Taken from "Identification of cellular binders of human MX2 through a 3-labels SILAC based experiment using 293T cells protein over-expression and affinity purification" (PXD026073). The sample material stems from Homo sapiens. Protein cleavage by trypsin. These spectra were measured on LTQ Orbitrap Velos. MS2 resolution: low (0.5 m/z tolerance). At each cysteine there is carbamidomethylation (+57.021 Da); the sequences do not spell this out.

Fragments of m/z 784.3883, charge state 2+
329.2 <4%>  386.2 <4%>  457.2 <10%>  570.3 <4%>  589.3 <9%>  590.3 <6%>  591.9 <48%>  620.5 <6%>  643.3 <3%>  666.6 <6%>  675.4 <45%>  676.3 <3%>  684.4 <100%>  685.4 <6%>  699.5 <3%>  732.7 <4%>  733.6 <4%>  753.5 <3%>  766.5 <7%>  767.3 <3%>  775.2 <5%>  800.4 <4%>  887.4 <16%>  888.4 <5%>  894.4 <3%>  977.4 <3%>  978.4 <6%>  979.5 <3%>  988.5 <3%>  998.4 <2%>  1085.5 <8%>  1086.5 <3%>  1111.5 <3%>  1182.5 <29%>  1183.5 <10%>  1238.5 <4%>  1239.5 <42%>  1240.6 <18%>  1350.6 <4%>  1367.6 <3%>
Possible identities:
1. TVQGPPTSDDIFER(+6.02) | 0.99
Chemical formula: C61[13C]6H104N18O25; Monoisotopic mass: 1566.7621 Da; Mass error: -0.1 ppm; Explained intensity: 80%; Bond coverage: 10 of 13; Taxon: Homo sapiens; Measured neutral mass: 1566.762 Da; Order taken from the database: T1-V2, F12-R14
Assigned peaks:
457.2 y3
570.3 y4
685.4 y5
800.4 y6
887.4 y7
988.5 y8
1085.5 y9
1182.5 y10
591.9 y10(2+)
1239.5 y11
620.5 y11(2+)
1367.6 y12
684.4 y12(2+)
329.2 b3
386.2 b4
998.4 b10
1111.5 b11
1350.6 y12-17
675.4 y12-18(2+)
888.4 y7 M+1
1086.5 y9 M+1
1183.5 y10 M+1